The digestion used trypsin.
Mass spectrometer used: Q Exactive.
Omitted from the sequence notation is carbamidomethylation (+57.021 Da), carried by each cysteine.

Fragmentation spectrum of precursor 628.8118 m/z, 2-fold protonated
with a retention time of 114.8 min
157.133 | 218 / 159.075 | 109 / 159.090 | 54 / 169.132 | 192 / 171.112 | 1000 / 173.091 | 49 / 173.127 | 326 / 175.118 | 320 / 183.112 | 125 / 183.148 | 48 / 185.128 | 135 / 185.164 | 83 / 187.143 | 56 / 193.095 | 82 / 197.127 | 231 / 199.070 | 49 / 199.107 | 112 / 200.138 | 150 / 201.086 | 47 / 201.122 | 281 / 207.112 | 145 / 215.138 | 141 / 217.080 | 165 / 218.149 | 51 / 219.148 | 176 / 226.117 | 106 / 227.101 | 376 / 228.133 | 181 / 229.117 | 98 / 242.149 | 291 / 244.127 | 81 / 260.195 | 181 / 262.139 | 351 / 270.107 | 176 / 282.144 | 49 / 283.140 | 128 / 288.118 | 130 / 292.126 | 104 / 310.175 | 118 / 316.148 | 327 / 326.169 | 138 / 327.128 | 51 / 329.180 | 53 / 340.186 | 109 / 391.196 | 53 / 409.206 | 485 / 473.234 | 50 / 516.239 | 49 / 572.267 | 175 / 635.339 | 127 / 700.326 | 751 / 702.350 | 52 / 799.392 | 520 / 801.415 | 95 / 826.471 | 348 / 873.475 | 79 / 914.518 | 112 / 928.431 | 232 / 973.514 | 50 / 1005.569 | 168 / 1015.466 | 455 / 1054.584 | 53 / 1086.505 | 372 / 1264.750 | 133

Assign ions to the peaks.
157.133 = internal-LA-CO; 159.075 = internal-AS; 171.112 = b(2); 185.128 = internal-LA; 199.070 = internal-SE-H2O; 201.122 = internal-EV-CO; 217.080 = internal-SE; 228.133 = internal-VAG; 229.117 = internal-EV; 242.149 = b(3); 244.127 = y(2)-H2O; 262.139 = y(2); 270.107 = internal-ASE-H2O; 288.118 = internal-ASE; 292.126 = internal-AGY; 316.148 = internal-SEV; 329.180 = b(4); 391.196 = y(3)-H2O; 409.206 = y(3); 572.267 = y(4); 700.326 = y(6); 799.392 = y(7); 928.431 = y(8); 1015.466 = y(9); 1086.505 = y(10)

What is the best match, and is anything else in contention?
GLASEVAGYFDK
Confidence: 99%